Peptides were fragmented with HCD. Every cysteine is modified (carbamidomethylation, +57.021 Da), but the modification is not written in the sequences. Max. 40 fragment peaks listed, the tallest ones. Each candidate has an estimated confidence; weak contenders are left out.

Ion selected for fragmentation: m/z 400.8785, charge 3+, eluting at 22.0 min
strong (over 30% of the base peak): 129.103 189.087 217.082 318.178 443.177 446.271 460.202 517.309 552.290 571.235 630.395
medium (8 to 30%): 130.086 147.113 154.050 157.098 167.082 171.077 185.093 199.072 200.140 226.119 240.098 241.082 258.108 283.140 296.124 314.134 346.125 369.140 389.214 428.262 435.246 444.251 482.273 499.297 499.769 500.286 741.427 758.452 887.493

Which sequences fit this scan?
PSEEQLAKGNK (0.99)

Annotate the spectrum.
[(129.103, "y1-H2O"), (130.086, "y1-NH3"), (147.113, "y1"), (157.098, "a2"), (167.082, "b2-H2O"), (185.093, "b2"), (189.087, "internal SE-CO"), (199.072, "internal SE-H2O"), (200.140, "internal AK"), (217.082, "internal SE"), (240.098, "internal EQ-H2O"), (258.108, "internal EQ"), (296.124, "b3-H2O"), (314.134, "b3"), (318.178, "y3"), (346.125, "internal SEE"), (428.262, "y4-H2O"), (435.246, "y8-H2O 2+"), (443.177, "b4"), (444.251, "y8 2+"), (446.271, "y4"), (499.769, "y9-H2O 2+"), (500.286, "y5-NH3"), (517.309, "y5"), (552.290, "y10 2+"), (571.235, "b5"), (630.395, "y6"), (741.427, "y7-NH3"), (758.452, "y7"), (887.493, "y8")]

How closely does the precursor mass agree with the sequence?
We calculate m/z 400.8788, so the error is -0.8 ppm.